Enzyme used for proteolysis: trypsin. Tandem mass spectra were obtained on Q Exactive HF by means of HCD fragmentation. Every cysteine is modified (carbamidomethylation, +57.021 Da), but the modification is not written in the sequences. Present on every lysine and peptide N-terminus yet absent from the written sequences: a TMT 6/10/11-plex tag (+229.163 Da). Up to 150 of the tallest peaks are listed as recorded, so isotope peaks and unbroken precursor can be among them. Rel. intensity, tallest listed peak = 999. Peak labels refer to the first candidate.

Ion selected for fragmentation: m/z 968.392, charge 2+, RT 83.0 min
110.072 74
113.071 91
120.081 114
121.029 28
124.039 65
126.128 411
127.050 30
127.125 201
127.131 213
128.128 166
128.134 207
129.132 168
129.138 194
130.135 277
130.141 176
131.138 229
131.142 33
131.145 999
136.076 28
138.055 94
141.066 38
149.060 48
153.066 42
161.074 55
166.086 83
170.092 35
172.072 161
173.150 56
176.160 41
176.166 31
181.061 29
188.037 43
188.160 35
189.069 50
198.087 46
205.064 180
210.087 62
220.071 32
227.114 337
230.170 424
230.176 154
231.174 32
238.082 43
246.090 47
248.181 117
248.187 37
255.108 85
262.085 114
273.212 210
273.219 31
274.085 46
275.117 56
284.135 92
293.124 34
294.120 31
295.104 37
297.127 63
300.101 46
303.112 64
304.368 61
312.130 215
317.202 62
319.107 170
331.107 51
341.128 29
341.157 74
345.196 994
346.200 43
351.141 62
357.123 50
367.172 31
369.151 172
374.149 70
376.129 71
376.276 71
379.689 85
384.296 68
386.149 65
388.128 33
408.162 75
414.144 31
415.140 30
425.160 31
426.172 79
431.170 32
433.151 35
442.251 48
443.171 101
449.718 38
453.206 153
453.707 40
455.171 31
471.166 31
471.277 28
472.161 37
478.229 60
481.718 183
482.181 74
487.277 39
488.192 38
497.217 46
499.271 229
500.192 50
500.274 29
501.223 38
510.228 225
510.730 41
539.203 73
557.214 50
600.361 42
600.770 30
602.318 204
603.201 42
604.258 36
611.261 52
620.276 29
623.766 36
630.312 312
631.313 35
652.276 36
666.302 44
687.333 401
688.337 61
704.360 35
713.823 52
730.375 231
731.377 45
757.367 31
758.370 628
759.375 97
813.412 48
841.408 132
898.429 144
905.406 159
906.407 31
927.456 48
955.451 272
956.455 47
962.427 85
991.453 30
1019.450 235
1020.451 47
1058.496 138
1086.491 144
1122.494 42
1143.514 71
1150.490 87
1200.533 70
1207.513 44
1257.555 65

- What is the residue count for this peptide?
  Number of residues: 19.

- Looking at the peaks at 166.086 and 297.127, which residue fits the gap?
  Observed difference: 131.041. Matching residue: methionine (M). Residue mass: 131.040.

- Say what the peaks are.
  166.086 [y1] | 297.127 [y2] | 345.196 [b1] | 442.251 [b2] | 499.271 [b3] | 630.312 [b4] | 687.333 [b5] | 758.370 [b6] | 905.406 [b7] | 962.427 [b8] | 1019.450 [b9] | 1150.490 [b10] | 1207.513 [b11] | 841.408 [b7-CH4SO] | 898.429 [b8-CH4SO] | 955.451 [b9-CH4SO] | 1086.491 [b10-CH4SO] | 1143.514 [b11-CH4SO] | 1200.533 [b12-CH4SO] | 1257.555 [b13-CH4SO] | 317.202 [a1] | 471.277 [a3] | 602.318 [a4] | 730.375 [a6] | 991.453 [a9] | 1122.494 [a10] | 172.072 [GGG internal] | 246.090 [GMG internal] | 262.085 [M[Oxidation]GG internal] | 303.112 [GGMG internal] | 319.107 [GGGM[Oxidation] internal] | 120.081 [F immonium] | 230.170 [tag ion] | 126.128 [reporter ion] | 127.125 [reporter ion] | 127.131 [reporter ion] | 128.128 [reporter ion] | 128.134 [reporter ion] | 129.132 [reporter ion] | 129.138 [reporter ion] | 130.135 [reporter ion] | 130.141 [reporter ion] | 131.138 [reporter ion] | 131.142 [reporter ion] | 131.145 [reporter ion] | 231.174 [tag ion isotope] | 346.200 [b1 isotope] | 500.274 [b3 isotope] | 631.313 [b4 isotope] | 688.337 [b5 isotope] | 731.377 [a6 isotope] | 759.375 [b6 isotope] | 906.407 [b7 isotope] | 956.455 [b9-CH4SO isotope] | 1020.451 [b9 isotope]

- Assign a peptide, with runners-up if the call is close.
  DPGMGAM[Oxidation]GGMGGGM[Oxidation]GGGMF
P(correct): 95%
Not ruled out: nothing close

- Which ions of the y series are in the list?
  y1 and y2.

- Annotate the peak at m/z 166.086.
  Ion y1 is the peak at m/z 166.086: the last residue (F), charge 1+.